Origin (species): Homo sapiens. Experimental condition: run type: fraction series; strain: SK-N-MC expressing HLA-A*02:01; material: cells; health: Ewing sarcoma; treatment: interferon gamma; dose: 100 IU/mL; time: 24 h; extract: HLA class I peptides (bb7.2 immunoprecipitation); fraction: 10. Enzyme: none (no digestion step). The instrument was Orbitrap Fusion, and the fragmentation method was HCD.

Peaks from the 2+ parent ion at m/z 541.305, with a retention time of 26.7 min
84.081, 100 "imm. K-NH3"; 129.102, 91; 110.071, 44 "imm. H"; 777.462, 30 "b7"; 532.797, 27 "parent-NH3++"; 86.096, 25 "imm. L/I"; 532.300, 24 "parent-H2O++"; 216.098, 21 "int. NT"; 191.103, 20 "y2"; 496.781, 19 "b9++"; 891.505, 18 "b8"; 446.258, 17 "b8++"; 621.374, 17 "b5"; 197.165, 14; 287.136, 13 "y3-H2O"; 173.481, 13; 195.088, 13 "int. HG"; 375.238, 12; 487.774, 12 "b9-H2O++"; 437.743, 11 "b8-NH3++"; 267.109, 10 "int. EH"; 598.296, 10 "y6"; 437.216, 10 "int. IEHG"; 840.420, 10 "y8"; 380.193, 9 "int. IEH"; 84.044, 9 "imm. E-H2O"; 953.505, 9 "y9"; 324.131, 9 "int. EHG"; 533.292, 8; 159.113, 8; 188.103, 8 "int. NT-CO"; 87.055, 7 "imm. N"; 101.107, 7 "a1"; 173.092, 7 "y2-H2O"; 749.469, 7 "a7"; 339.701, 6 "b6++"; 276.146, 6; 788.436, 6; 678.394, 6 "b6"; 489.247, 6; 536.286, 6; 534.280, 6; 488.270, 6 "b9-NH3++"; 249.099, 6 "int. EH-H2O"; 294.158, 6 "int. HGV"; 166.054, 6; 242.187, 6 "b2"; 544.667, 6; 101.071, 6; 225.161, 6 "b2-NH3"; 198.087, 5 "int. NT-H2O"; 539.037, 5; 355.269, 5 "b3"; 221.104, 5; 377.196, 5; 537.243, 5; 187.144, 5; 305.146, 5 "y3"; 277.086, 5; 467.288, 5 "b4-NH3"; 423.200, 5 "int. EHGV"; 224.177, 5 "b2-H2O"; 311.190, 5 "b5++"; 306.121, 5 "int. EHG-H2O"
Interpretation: KLIEHGVNTA
Conf.: high, 99%
Molecular formula: C47H80N14O15
Calculated monoisotopic mass: 1080.5928 Da
Bond coverage: 9 of 9
From protein: Cytokine receptor-like factor 3 (CRLF3, Q8IUI8)
Residues: 97-106
Protein's organism: Homo sapiens